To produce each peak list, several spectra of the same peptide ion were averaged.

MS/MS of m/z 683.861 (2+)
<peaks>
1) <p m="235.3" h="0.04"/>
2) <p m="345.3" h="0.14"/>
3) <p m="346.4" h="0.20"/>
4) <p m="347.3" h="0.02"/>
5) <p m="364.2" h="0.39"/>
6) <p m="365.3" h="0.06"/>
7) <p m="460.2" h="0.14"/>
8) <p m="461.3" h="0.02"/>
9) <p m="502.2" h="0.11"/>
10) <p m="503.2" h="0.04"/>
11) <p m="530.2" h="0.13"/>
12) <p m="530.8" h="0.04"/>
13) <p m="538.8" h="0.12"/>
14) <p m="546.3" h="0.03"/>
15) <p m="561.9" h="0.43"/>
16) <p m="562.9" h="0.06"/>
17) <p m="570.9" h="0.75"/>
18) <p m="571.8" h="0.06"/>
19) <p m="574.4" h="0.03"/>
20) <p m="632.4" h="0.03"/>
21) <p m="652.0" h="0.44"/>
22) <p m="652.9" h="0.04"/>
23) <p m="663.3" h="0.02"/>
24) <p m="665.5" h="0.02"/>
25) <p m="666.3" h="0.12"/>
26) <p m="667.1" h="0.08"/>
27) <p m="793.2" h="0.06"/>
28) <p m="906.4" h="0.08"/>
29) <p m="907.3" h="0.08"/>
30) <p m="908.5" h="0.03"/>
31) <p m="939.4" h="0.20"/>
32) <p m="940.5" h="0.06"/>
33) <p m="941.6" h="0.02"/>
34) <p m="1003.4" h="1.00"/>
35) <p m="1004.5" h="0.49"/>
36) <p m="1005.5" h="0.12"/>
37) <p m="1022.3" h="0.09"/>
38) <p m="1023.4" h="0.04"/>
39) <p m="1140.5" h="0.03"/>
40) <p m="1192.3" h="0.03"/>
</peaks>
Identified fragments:
- 345.3: y3 +GLR
- 460.2: y4 +D
- 793.2: y7 +AM[Oxidation]D
- 906.4: y8 +I
- 1003.4: y9 +P
- 502.2: y9^2+
- 1140.5: y10 +H
- 570.9: y10^2+
- 364.2: b3 +LIH
- 574.4: b5 +PI
- 907.3: b8 +AM[Oxidation]D
- 1022.3: b9 +D
- 561.9: y10-H2O^2+
- 346.4: b3-H2O
- 546.3: a5
- 365.3: b3 isotope
- 1004.5: y9 isotope
- 1023.4: b9 isotope
Best hit: LIHPIAM[Oxidation]DDGLR
Est. probability: 99%
PTMs: oxidation on M7 | Elemental formula: C59H99N17O18S | Explained intensity: 70% | Backbone bonds with an ion: 6 of 11 | Residues whose order the peaks leave open: A6-D8, G10-R12

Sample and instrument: The sample was prepared from Escherichia coli. The method of fragmentation was CID. Fragment m/z values are accurate only to about 0.5.